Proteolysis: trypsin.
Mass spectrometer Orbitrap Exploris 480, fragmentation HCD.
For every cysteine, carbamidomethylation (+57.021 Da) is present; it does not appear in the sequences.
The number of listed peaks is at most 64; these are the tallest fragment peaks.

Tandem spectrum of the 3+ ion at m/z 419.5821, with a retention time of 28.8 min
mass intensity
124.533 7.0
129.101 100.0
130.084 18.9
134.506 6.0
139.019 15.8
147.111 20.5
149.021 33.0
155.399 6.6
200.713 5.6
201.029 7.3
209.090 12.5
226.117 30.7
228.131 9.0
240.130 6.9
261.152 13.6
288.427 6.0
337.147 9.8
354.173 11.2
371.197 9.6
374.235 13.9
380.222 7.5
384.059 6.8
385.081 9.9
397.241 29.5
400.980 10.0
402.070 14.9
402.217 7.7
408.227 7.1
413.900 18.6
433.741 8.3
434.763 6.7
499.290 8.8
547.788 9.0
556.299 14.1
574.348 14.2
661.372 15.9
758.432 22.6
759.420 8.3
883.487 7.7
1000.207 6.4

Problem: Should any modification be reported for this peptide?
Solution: None.

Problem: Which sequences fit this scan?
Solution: {"KQNKPSSLLNK": "almost certain, 99%"}

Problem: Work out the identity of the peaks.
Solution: [(129.101, "y1-H2O"), (758.432, "y7"), (147.111, "y1"), (130.084, "y1-NH3"), (413.900, "parent-NH3+++"), (661.372, "y6"), (574.348, "y5"), (556.299, "y10-NH3++"), (374.235, "y3"), (261.152, "y2"), (354.173, "b3-NH3"), (371.197, "b3"), (499.290, "b4"), (883.487, "b8"), (240.130, "b2-NH3"), (434.763, "y8-H2O++")]

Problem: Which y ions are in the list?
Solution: y1, y2, y3, y5, y6 and y7.

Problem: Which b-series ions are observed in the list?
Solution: b3, b4 and b8.

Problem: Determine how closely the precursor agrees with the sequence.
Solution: The calculated value is m/z 419.5822, and the resulting error is -0.3 ppm.

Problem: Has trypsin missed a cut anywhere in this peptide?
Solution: 1 in total, after K1.